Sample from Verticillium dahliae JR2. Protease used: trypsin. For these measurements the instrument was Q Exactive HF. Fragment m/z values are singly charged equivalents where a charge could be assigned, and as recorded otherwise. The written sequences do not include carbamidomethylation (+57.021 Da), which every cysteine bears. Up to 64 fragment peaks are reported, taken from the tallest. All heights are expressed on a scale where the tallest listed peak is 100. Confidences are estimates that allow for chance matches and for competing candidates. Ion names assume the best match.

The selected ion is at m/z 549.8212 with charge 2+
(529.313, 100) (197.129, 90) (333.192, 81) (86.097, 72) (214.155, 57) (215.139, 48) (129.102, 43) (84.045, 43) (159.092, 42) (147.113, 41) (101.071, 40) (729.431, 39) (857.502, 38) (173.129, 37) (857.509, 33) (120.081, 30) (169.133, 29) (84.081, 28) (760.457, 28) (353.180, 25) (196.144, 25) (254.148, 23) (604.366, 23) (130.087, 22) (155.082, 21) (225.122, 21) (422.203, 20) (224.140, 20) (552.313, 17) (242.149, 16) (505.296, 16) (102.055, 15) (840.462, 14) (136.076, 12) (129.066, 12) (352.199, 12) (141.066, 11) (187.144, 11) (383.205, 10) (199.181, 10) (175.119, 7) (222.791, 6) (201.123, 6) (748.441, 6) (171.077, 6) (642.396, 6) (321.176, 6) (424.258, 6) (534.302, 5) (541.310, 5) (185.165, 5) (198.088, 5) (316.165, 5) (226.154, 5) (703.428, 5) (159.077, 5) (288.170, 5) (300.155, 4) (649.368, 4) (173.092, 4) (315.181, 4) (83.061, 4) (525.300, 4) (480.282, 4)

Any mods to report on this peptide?
No, there is none to report.

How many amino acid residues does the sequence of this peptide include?
9 residues in total.

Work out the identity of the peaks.
147.113: y(1), 333.192: y(2), 529.313: y(4), 642.396: y(5), 729.431: y(6), 242.149: b(2), 129.102: y(1)-18, 130.087: y(1)-17, 315.181: y(2)-18, 316.165: y(2)-17, 840.462: y(7)-17, 224.140: b(2)-18, 225.122: b(2)-17, 352.199: b(3)-18, 353.180: b(3)-17, 552.313: b(5)-18, 649.368: b(6)-18, 748.441: b(7)-18, 101.071: a(1), 214.155: a(2), 541.310: prec-17(2+), 169.133: int(PV-28), 173.129: int(SL-28), 197.129: int(PV), 201.123: int(SL), 383.205: int(PVW), 84.045: Q-17 immonium, 84.081: K-17 immonium, 86.097: L/I immonium, 159.092: W immonium

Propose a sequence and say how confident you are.
QLQSLPVWK
Match probability: 99%
Lower-ranked matches: none close

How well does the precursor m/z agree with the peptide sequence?
The m/z calculates to 549.8189, so the error is +4.1 ppm.

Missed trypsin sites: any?
No.

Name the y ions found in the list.
y1, y2, y4, y5 and y6.